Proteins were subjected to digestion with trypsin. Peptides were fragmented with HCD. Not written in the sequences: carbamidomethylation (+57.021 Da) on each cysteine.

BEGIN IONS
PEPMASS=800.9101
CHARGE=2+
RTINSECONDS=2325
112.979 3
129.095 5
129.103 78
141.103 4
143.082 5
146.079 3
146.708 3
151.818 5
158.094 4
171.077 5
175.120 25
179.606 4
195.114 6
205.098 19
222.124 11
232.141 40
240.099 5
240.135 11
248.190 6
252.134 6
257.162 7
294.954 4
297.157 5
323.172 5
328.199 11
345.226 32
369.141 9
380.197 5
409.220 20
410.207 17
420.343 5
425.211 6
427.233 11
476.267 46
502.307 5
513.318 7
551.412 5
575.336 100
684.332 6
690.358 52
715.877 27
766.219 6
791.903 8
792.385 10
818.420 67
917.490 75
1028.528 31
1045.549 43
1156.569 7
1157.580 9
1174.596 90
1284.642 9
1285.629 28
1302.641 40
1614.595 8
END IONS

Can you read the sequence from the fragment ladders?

With a charge of 2+, the precursor at m/z 800.9101 amounts to 1599.806 Da as a neutral molecule.

y series, read from the C-terminus, beginning at water plus a proton (19.018):
y1 175.120: +156.102 = R
y2 232.141: +57.021 = G
y3 345.226: +113.085 = L/I
y4 476.267: +131.041 = M
y5 575.336: +99.069 = V
y6 690.358: +115.022 = D
y7 818.420: +128.062 = Q
y8 917.490: +99.070 = V
y9 1045.549: +128.059 = Q
y10 1174.596: +129.047 = E
y11 1302.641: +128.045 = Q
MH+ - last y ion: 298.17 = a stretch of undetermined residues

The b series goes from the N-terminus, and its starting value is a proton (1.007):
b1 171.077: +170.070 = Q with the terminal +42.01
b3 427.233: +256.156 = a mass that would fit K + Q
b5 684.332: +257.099 = a mass that would fit A + W, or C(+57.02) + P, or E + Q

b 171.077 plus y 1302.641 differs from the neutral mass plus two protons by 128.10 = K

The match is the peptide [Acetyl]-QKQEQVQDVMLGR. Its calculated mass is 1599.804 Da. Telling L from I takes more than these masses.

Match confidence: 99%
Peak assignments: a1 = 143.08; y1-NH3 = 158.09; b1 = 171.08; y1 = 175.12; y2 = 232.14; internal-KQ = 257.16; y3-NH3 = 328.20; y3 = 345.23; b3-H2O = 409.22; b3-NH3 = 410.21; b3 = 427.23; y4 = 476.27; y5 = 575.34; b5 = 684.33; y6 = 690.36; y12++ = 715.88; p-H2O++ = 791.90; y7 = 818.42; y8 = 917.49; y9-NH3 = 1028.53; y9 = 1045.55; y10 = 1174.60; y11-H2O = 1284.64; y11-NH3 = 1285.63; y11 = 1302.64